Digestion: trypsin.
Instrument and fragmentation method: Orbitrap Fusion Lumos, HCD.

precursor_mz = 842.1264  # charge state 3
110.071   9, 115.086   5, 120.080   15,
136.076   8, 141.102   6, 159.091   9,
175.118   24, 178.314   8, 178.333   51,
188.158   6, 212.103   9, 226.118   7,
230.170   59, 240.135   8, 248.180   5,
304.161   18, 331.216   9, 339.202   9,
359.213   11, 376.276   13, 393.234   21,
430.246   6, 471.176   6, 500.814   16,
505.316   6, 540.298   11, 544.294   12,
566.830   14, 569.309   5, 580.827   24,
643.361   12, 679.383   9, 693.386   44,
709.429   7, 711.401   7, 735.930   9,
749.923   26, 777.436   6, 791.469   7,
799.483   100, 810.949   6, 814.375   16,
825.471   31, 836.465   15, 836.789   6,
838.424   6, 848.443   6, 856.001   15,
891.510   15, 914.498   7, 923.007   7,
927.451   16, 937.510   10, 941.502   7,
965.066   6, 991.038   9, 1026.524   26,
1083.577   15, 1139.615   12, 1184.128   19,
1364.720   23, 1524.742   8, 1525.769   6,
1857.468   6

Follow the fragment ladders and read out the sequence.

A precursor at m/z 842.1264 with charge 3+ means a neutral mass of 2523.357 Da.

Start at 19.018 (water plus a proton) and follow the y series from the C-terminus:
y1 175.118: +156.100 = R
y2 304.161: +129.043 = E
y 814.375: +510.214 = a stretch that the mass alone does not identify
y 927.451: +113.076 = L/I
y 1026.524: +99.073 = V
y 1139.615: +113.091 = L/I
y 1364.720: +225.105 = possibly P + Q
y 1524.742: +160.022 = C(+57.02)
Gap between the last y ion and the whole peptide (MH+): 999.62 = a stretch that the mass alone does not identify

b series, N-terminal residue first, counted from a proton (1.007):
b1 359.213: +358.206 = E with the terminal +229.16
b2 430.246: +71.033 = A
b3 544.294: +114.048 = N
b4 643.361: +99.067 = V

Joining the ladders at b 643.361 and y 1524.742: 357.27 = K(+229.16)

The steps fix (tmt)-EANVK(tmt)C(cam)<225.105>LVL<510.214>ER, where a mass stands for residues that they leave open. Mass does not tell L from I, so L stands for either.

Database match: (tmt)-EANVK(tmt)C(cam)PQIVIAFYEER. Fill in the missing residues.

Gap 225.105 -> PQ (225.111)
Gap 510.214 -> AFYE (510.211)
Its calculated mass is 2523.356 Da, and the precursor gives 2523.357.

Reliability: 99%
Peak identities: {"y1": 175.118, "y2": 304.161, "y6": 814.375, "y7": 927.451, "y8": 1026.524, "y9": 1139.615, "y11": 1364.720, "y12": 1524.742, "y13^2": 941.502, "y14^2": 991.038, "y16^2": 1083.577, "b1": 359.213, "b2": 430.246, "b3": 544.294, "b4": 643.361, "b5^2": 500.814, "b6^2": 580.827, "b8^2": 693.386, "b9^2": 749.923, "b11^2": 856.001, "b12^2": 891.510, "b13^2": 965.066, "a1": 331.216, "precursor-NH3^3": 836.465, "internal PQ": 226.118, "internal PQI": 339.202, "F immonium": 120.080, "Y immonium": 136.076, "whole tag": 230.170}